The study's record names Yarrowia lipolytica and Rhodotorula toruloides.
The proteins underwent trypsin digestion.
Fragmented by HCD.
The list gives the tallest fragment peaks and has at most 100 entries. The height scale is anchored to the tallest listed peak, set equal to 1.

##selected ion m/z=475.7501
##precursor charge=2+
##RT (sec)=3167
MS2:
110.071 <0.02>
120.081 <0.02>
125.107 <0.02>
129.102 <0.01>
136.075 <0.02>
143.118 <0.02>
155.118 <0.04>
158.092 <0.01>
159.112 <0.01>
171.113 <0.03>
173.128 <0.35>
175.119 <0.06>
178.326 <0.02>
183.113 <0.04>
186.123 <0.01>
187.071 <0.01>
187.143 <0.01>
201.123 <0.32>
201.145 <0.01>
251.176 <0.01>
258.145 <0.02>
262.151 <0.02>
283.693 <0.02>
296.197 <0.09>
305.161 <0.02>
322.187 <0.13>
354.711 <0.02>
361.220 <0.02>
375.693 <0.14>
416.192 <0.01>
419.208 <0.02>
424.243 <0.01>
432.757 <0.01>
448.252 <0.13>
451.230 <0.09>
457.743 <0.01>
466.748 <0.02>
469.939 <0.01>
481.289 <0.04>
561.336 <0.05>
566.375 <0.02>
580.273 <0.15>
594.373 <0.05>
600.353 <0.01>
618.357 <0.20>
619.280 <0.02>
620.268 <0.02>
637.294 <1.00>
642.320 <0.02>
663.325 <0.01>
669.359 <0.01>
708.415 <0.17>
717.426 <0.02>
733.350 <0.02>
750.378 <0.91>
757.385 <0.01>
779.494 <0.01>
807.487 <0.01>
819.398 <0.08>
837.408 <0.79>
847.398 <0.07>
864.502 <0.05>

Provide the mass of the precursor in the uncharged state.
Mass (neutral) 949.486 Da, computed as (m/z − 1.00728) × 2.

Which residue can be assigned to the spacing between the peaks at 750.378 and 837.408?
The step is 87.030; serine (S) has residue mass 87.032 and matches it.

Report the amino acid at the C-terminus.
R, arginine.

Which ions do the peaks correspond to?
120.081 (Imm-F), 143.118 (internal-LG-CO), 158.092 (y1-NH3), 171.113 (internal-LG), 173.128 (a2), 175.119 (y1), 183.113 (b2-H2O), 187.071 (internal-GE), 201.123 (b2), 258.145 (internal-SLG), 296.197 (b3-H2O), 305.161 (y2-NH3), 322.187 (y2), 375.693 (y6 2+), 419.208 (y7 2+), 451.230 (y3), 466.748 (p-H2O 2+), 580.273 (y4), 619.280 (y5-H2O), 620.268 (y5-NH3), 637.294 (y5), 733.350 (y6-NH3), 750.378 (y6), 819.398 (y7-H2O), 837.408 (y7)

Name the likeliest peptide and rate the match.
LSLGEEFR
ID confidence: confident